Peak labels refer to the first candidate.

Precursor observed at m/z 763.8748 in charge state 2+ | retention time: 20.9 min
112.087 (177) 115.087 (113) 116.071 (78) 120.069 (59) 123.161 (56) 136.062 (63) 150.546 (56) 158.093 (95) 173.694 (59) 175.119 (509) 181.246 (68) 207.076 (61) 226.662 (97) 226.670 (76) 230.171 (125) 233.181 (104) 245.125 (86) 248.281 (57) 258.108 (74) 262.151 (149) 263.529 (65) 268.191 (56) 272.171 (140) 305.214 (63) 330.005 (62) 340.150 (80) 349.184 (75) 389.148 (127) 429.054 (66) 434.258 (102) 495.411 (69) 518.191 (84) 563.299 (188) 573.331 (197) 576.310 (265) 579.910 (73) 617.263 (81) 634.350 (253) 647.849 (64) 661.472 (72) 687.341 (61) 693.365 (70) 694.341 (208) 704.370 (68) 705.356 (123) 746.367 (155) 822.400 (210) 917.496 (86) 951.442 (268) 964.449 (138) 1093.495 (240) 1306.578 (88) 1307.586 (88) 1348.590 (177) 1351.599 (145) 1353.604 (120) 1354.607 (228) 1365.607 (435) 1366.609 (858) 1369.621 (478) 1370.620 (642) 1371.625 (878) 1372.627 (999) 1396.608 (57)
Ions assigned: 175.119 is y1 +R, 262.151 is y2 +S, 349.184 is y3 +S, 576.310 is y5 +VQ, 705.356 is y6 +E, 964.449 is y8 +MQ, 1093.495 is y9 +E, 434.258 is b1 +(tmtpro)-Q(deam), 563.299 is b2 +E, 694.341 is b3 +M, 822.400 is b4 +Q, 951.442 is b5 +E, 158.093 is y1-NH3, 245.125 is y2-NH3, 687.341 is y6-H2O, 389.148 is int(EMQ), 518.191 is int(EMQE), 112.087 is immonium R-NH3, 305.214 is intact tag
Candidates:
1) (tmtpro)-Q(deam)EMQEVQSSR [high]
Mods: a TMTpro tag on the N-terminus and deamidation on Q1 | Chemical formula: C55[13C]7H104N16[15N]2O24S | Theoretical neutral mass: 1525.7367 Da | Precursor error: -1.1 ppm | Intensity explained: 28% | Bonds covered: 8 of 9 | Protein's organism: Homo sapiens

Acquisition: The sample was obtained from Homo sapiens. Sample details: strain: LNCaP; material: nuclear lysate. Proteolysis: trypsin. Spectra were acquired by HCD fragmentation; the instrument was Orbitrap Exploris 480.